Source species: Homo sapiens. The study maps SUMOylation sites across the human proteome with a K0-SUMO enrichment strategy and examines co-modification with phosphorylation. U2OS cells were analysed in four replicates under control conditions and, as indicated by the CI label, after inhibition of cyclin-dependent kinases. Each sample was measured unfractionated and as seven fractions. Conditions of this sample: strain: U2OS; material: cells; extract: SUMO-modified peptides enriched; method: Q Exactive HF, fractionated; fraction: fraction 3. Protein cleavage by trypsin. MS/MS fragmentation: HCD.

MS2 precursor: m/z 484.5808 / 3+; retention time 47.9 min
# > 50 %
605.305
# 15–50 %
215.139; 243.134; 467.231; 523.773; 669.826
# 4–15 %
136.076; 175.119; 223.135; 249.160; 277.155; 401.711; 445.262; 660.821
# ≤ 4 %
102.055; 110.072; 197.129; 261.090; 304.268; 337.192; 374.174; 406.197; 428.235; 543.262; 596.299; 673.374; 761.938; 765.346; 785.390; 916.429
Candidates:
#1 LEYLMELDGGRR - very strong
Chemical formula: C62H102N18O20S
Mass error: -2.3 ppm
Share of listed intensity explained: 97%
Protein: Zinc finger translocation-associated protein (ZFTA, C9JLR9)
Residues: 424-435
Protein's organism: Homo sapiens
Peaks accounted for: Imm-E 102.055, Imm-Y 136.076, y1 175.119, a2 215.139, y4 2+ 223.135, b2 243.134, internal YL-CO 249.160, internal ME 261.090, internal YL 277.155, y6 2+ 337.192, internal LME 374.174, y7 2+ 401.711, b3 406.197, y4-NH3 428.235, y4 445.262, y8 2+ 467.231, y9 2+ 523.773, y5-NH3 543.262, y10-H2O 2+ 596.299, y10 2+ 605.305, y11-H2O 2+ 660.821, y11 2+ 669.826, y6 673.374, y7-NH3 785.390, y8-NH3 916.429